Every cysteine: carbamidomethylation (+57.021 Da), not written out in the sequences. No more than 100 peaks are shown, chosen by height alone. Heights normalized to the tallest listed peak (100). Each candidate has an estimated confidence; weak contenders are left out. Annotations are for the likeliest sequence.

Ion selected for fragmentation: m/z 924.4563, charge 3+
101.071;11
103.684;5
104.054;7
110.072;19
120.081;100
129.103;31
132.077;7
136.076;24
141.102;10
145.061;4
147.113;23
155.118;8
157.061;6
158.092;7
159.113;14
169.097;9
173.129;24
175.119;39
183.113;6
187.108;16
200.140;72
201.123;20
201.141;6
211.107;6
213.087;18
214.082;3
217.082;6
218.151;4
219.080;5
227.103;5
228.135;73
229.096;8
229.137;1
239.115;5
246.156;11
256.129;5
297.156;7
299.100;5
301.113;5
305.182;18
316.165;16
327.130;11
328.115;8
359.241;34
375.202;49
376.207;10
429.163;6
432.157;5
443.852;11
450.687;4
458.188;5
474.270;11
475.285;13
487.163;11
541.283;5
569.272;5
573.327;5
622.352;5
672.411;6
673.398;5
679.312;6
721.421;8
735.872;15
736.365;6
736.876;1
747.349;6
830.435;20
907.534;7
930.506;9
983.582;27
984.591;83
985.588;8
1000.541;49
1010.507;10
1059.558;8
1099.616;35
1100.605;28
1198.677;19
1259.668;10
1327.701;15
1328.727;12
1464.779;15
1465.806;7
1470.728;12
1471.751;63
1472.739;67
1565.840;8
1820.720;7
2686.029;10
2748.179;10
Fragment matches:
ion	m/z
y1 +R	175.119
y3 +AI	359.241
y4 +D	474.270
y7 +NIE	830.435
y9 +AV	1000.541
y10 +V	1099.616
y11 +V	1198.677
y12 +E	1327.701
y13 +H	1464.779
y14 +T	1565.840
b2 +VS	187.108
y1-NH3	158.092
y18-NH3(2+)	1010.507
y19-H2O(2+)	1059.558
b2-H2O	169.097
b3-H2O	256.129
a2	159.113
int VQDD	458.188
immonium Q	101.071
immonium M	104.054
immonium H	110.072
Match: VSSGSSMVQDDLTHEVVAVNIEDAIR
Estimated confidence: 0.90
Mass error: +1.0 ppm; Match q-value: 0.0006; Observed mass: 2770.347 Da

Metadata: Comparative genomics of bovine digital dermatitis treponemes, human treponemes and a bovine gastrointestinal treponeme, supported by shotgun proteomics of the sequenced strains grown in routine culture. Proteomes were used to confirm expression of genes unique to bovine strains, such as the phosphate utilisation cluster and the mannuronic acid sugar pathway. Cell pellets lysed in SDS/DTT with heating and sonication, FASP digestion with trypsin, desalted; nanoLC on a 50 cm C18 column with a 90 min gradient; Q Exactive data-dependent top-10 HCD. Enzyme used for proteolysis: trypsin. Data were collected on Q Exactive.